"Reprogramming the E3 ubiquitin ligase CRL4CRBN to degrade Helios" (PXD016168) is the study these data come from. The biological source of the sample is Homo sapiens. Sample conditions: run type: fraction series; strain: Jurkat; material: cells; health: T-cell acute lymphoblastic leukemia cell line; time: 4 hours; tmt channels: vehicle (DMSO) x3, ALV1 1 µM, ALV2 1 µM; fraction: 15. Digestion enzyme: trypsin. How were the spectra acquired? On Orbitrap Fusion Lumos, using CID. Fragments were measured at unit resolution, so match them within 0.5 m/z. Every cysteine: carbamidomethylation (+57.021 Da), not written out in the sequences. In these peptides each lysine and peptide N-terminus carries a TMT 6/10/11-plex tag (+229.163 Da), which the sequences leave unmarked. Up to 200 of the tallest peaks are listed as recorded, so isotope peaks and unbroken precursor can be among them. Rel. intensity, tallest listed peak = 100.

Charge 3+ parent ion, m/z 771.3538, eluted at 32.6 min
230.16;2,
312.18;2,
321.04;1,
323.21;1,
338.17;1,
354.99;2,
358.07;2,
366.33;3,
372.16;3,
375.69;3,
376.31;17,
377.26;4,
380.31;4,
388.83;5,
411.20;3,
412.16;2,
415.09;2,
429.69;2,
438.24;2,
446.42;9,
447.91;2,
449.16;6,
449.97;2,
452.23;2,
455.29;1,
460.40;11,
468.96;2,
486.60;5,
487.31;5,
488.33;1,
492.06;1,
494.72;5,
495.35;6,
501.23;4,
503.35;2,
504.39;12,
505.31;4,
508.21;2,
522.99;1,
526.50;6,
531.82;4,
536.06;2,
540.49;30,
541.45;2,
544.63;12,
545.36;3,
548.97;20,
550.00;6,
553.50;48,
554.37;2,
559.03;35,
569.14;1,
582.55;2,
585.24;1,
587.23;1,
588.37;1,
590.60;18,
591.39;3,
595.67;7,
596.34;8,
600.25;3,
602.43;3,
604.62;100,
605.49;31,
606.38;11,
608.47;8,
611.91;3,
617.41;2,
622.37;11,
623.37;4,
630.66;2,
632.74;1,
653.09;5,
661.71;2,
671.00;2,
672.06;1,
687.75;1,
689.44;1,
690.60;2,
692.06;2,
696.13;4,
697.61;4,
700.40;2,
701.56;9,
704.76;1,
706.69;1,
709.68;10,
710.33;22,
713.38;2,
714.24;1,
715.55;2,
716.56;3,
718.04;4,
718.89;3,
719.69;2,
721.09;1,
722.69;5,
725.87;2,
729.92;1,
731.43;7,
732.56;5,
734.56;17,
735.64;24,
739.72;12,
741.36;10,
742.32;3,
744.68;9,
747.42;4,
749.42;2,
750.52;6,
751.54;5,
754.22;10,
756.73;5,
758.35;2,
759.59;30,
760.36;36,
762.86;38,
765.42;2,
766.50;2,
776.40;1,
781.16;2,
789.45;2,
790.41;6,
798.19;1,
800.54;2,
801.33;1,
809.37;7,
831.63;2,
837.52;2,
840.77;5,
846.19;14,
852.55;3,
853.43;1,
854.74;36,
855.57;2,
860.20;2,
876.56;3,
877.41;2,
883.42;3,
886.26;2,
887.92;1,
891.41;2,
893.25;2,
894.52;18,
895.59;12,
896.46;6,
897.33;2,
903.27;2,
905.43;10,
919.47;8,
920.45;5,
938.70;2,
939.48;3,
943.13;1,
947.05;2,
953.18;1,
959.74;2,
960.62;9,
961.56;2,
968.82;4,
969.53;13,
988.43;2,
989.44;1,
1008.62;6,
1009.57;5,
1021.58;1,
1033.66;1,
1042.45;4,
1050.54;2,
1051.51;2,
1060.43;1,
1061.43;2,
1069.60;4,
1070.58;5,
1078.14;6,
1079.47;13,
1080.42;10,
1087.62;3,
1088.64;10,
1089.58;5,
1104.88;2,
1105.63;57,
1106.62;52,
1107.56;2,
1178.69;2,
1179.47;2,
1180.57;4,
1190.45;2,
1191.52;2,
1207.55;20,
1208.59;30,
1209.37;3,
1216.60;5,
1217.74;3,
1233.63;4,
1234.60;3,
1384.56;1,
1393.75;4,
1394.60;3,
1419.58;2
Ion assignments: 376.31 y(1) +K; 504.39 y(2) +Q; 605.49 y(3) +T; 734.56 y(4) +E; 894.52 y(5) +C; 1008.62 y(6) +N; 1105.63 y(7) +P; 553.50 y(7)^2; 1233.63 y(8) +Q; 1393.75 y(9) +C; 846.19 y(11)^2 +HC; 622.37 b(3) +FMN; 759.59 b(4) +H; 919.47 b(5) +C; 460.40 b(5)^2; 1079.47 b(6) +C; 540.49 b(6)^2; 1207.55 b(7) +Q; 604.62 b(7)^2; 709.68 b(9)^2 +PN; 854.74 b(11)^2 +CE; 741.36 b(4)-H2O; 505.31 y(2) iso1; 606.38 y(3) iso1; 623.37 b(3) iso1; 742.32 b(4)-H2O iso1; 895.59 y(5) iso1; 920.45 b(5) iso1; 1009.57 y(6) iso1; 1080.42 b(6) iso1; 1234.60 y(8) iso1; 1394.60 y(9) iso1
Possible peptides: {"FMNHCCQPNCETQK": "99%"}
Elemental formula: C89[13C]8H152N26[15N]2O29S4 | Error: +1.0 ppm | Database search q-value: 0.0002 | Measured neutral mass: 2311.040 Da | Residues the ladder does not order: F1-N3